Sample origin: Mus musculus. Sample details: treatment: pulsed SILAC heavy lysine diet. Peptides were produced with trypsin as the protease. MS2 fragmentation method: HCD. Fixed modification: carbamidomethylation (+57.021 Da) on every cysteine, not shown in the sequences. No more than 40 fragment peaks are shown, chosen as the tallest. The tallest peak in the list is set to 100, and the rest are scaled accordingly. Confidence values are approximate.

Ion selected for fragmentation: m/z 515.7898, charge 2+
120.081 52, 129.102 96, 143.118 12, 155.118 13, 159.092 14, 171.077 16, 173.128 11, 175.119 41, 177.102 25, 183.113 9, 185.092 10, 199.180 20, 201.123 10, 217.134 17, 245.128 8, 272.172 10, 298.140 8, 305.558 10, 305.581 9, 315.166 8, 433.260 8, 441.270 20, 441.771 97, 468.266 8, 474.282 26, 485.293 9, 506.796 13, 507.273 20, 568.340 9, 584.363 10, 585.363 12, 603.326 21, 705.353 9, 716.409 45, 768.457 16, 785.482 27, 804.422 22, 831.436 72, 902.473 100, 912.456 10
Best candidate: KADLEWLR
Chance of being right: 0.99
PTMs: none
Mass error: +4.2 ppm
Matched intensity: 38%
Bond coverage: 6 of 7
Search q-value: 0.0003
Protein match: Nebulin (Neb, A0A571BF58)
Taxon: Mus musculus
Cleavage: one end was not made by the enzyme
Order not fixed by the main ion series: W6-L7
Annotated peaks:
* 159.092 = imm W
* 175.119 = y1
* 183.113 = b2-NH3
* 298.140 = b3-NH3
* 315.166 = b3
* 474.282 = y3
* 507.273 = p-NH3²⁺
* 603.326 = y4
* 716.409 = y5
* 831.436 = y6
* 902.473 = y7